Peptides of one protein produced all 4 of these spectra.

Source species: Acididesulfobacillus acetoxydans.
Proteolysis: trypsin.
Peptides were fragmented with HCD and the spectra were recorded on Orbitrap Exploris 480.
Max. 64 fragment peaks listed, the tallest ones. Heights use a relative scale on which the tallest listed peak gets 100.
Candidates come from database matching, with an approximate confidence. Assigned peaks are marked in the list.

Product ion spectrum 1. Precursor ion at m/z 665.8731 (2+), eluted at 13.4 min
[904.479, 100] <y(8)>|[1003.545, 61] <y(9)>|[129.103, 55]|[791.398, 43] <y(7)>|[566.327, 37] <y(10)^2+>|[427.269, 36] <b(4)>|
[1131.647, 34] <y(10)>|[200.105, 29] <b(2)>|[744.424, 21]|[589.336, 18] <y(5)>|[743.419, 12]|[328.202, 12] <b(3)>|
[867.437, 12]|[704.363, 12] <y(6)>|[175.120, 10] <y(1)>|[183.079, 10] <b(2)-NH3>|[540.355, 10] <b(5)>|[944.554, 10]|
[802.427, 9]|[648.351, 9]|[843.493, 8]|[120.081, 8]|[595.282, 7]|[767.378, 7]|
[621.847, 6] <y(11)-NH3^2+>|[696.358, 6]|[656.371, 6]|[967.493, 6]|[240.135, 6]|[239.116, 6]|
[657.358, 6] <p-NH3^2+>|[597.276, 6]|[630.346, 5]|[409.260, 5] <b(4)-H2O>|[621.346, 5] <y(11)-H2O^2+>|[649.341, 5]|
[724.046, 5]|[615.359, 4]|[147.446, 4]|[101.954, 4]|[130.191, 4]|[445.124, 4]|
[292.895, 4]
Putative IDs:
* AQKVLSDELTAR - 99%

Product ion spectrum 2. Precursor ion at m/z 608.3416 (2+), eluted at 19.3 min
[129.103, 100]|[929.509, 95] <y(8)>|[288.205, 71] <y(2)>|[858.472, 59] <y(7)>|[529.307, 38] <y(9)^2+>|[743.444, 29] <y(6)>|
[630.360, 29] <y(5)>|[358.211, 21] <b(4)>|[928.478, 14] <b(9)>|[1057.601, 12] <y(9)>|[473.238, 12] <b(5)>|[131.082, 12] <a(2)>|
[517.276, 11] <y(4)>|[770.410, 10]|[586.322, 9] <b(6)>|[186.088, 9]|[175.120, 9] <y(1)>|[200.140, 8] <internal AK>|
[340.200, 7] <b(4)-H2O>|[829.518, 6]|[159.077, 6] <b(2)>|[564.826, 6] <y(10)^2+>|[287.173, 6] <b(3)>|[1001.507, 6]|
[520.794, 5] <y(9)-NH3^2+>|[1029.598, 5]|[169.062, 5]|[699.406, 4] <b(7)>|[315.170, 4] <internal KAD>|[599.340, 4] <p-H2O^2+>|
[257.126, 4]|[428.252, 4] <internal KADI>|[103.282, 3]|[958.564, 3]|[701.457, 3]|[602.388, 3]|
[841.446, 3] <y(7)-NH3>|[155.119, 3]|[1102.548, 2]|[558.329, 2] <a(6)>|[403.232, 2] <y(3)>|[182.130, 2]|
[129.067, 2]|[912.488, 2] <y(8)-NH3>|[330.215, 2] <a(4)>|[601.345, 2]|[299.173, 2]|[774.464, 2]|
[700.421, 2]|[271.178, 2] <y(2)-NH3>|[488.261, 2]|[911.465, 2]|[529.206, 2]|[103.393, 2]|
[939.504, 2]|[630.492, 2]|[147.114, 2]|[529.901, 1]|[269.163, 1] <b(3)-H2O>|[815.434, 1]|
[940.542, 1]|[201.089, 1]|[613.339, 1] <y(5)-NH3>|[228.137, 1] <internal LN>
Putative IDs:
* SAKADILNDIR - 99%
Apparently also in the isolation window: GQAEGAVSIAAIK/2 at m/z 607.84, with 147.114 -> y(1), 186.088 -> b(2), 257.126 -> b(3), 602.388 -> y(6), 701.457 -> y(7), 829.518 -> y(9), 958.564 -> y(10), 1029.598 -> y(11)

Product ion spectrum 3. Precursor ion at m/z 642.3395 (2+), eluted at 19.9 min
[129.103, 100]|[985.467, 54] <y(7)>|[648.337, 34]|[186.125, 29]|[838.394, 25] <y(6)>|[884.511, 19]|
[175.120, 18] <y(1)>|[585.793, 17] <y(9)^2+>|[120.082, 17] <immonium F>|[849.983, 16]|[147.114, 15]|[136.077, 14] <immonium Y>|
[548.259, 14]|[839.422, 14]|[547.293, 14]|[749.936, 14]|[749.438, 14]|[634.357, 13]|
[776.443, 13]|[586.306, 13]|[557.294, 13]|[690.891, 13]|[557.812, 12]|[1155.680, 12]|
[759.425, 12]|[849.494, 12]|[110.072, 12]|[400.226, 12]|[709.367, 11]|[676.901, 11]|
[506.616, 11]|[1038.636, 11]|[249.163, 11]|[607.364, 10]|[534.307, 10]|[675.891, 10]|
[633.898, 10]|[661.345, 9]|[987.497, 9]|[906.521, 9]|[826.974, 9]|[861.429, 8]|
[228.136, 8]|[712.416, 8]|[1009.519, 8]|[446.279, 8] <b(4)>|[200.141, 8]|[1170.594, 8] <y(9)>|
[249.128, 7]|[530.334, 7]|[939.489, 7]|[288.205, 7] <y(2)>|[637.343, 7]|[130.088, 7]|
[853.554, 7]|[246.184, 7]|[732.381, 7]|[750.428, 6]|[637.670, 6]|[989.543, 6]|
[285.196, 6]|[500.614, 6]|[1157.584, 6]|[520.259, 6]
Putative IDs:
* IGKFEEEYLR - 99%

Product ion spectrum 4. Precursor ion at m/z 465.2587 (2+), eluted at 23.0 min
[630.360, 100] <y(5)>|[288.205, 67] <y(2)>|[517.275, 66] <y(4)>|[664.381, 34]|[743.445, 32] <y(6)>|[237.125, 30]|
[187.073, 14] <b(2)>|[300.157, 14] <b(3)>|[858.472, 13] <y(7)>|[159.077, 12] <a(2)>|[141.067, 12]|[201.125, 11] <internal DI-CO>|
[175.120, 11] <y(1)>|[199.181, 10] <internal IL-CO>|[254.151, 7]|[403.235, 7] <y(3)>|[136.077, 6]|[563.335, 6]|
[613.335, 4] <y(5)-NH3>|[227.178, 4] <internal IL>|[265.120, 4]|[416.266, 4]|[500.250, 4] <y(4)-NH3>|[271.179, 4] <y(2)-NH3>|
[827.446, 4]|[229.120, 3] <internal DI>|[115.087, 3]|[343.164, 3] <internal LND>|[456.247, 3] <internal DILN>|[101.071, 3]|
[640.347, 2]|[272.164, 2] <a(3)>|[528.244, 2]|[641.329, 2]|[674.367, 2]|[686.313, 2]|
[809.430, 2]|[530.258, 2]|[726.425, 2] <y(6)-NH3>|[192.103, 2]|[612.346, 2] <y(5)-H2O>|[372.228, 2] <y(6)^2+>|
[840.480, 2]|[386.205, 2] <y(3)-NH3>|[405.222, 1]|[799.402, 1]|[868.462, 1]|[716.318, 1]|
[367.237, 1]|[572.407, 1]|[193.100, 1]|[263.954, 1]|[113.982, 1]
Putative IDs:
* ADILNDIR - 99%
Apparently also in the isolation window: TYTFQLR/2 at m/z 464.75, with 265.120 -> b(2), 416.266 -> y(3), 563.335 -> y(4), 664.381 -> y(5), 827.446 -> y(6)

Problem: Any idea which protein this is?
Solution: ATP synthase subunit alpha (atpA, A0A8S0W1Q7).

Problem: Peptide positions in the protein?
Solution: IGKFEEEYLR (458-467), SAKADILNDIR (471-481), ADILNDIR (474-481), AQKVLSDELTAR (482-493).

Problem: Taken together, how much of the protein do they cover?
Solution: 7% coverage, from 33 of 507 residues.